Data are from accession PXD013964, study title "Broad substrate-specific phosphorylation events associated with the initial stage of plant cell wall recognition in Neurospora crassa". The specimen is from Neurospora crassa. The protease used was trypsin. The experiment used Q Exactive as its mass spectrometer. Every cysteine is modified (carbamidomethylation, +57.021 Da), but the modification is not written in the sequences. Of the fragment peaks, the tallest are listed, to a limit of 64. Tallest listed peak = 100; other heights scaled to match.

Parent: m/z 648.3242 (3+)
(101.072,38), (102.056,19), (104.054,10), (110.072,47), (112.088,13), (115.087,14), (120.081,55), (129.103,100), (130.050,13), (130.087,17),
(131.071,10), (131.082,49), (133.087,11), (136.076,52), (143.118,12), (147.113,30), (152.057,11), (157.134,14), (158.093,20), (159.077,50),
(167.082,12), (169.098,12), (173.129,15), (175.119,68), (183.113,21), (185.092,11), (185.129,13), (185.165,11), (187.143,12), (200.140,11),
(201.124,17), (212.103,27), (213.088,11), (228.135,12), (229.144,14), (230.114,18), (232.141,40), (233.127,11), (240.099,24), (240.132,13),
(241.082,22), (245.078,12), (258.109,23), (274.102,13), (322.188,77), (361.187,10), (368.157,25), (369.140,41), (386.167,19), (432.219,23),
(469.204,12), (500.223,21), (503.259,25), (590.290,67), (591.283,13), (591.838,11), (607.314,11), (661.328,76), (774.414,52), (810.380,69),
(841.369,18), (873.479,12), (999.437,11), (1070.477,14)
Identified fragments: y1 175.12, y2 232.14, y3 361.19, y4 432.22, y5 503.26, y6 590.29, y7 661.33, y8 774.41, y9 873.48, b2 159.08, b3 274.10, b10 999.44, b10++ 500.22, b11 1070.48, y1-NH3 158.09, a2 131.08, ASA-H2O internal 212.10, ASA internal 230.11, AEG-H2O internal 240.10, AEG internal 258.11, PAAND internal 469.20, immonium E 102.06, immonium R-NH3 112.09
Candidates:
1. SADEKPAANDAVLASAAEGR (probable)
Elemental formula: C79H131N25O32 | Explained intensity: 42% | From protein: Grp1p (NCU07735, Q7S8Q6) | Location: 33-52 | Residues the ladder does not order: S1-A2, E4-D10